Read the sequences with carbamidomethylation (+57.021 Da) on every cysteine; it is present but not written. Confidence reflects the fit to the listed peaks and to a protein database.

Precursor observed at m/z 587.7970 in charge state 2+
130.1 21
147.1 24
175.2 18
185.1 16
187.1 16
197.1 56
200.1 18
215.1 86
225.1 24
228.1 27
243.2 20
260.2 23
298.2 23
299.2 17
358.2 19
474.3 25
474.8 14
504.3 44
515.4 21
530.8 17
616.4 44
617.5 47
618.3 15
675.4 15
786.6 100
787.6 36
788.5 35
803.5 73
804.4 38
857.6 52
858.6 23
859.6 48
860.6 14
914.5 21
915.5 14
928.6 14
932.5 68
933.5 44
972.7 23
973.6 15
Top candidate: EIEGEIDEIK - 99%
Modified residues: none
Formula: C50H83N11O21
Calculated monoisotopic mass: 1173.5765 Da
Share of listed intensity explained: 43%
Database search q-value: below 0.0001
Taxon: Nitrosopumilus maritimus
Measured neutral mass: 1173.579 Da
Stretches of unproven order: E1-I2, G4-E5, D7-E8
Ion assignments: 147.1 (y1); 260.2 (y2); 504.3 (y4); 617.5 (y5); 803.5 (y7); 932.5 (y8); 243.2 (b2); 130.1 (y1-NH3); 914.5 (y8-H2O); 225.1 (b2-H2O); 215.1 (a2); 618.3 (y5 isotope); 804.4 (y7 isotope); 933.5 (y8 isotope)

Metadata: The specimen is from Nitrosopumilus maritimus SCM1. Sample details: strain: SCM1; material: whole cells; medium: trace metal clean medium with 1 mM ammonia. Digestion enzyme: trypsin. Acquisition instrument: Orbitrap Fusion. Expect fragment mass errors of up to 0.5 m/z.